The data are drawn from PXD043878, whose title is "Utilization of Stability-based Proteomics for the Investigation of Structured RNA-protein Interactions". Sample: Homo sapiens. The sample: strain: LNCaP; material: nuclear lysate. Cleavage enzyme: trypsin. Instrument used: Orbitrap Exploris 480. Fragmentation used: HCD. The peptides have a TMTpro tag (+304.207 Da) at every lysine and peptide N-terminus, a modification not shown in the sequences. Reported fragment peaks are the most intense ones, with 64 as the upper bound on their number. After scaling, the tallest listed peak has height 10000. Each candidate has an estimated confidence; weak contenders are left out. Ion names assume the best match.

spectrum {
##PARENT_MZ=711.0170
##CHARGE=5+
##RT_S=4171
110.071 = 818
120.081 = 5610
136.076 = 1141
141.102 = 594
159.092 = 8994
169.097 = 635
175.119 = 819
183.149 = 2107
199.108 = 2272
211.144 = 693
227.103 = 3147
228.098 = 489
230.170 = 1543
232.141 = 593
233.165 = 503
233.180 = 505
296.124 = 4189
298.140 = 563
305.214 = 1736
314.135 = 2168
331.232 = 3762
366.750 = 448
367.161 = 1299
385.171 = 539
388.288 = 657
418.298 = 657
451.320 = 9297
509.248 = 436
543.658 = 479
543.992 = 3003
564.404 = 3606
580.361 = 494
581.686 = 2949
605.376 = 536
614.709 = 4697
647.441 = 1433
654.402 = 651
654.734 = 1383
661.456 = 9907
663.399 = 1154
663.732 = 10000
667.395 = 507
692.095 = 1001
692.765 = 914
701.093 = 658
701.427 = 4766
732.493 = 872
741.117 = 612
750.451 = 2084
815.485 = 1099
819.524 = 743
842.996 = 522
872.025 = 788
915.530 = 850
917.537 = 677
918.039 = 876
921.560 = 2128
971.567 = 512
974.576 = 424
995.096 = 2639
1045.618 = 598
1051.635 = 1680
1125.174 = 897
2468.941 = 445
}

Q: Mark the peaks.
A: y1 +K at 451.32 | y2 +L at 564.40 | y3 +P at 661.46 | y3++ at 331.23 | y4 +A at 732.49 | y4++ at 366.75 | y5 +S at 819.52 | y7 +PE at 1045.62 | b6++ at 815.49 | b6+++ at 543.99 | b7++ +L at 872.03 | b7+++ at 581.69 | b8++ +V at 921.56 | b8+++ at 614.71 | b9++ +F at 995.10 | b9+++ at 663.73 | b10++ +I at 1051.64 | b10+++ at 701.43 | b11++ +F at 1125.17 | b11+++ at 750.45 | internal AP-CO at 141.10 | internal AP at 169.10 | internal PL-CO at 183.15 | internal PE-CO at 199.11 | internal PL at 211.14 | internal PE at 227.10 | internal PES-H2O at 296.12 | internal APE at 298.14 | internal PES at 314.14 | internal APES at 385.17 | Imm-F at 120.08 | Imm-W at 159.09 | whole tag at 305.21

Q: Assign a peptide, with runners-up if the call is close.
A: ESKKEDLVFIFWAPESAPLK, almost certain, 99%

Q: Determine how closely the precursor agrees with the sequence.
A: Using the theoretical m/z of 711.0191, one obtains an error of -3.0 ppm.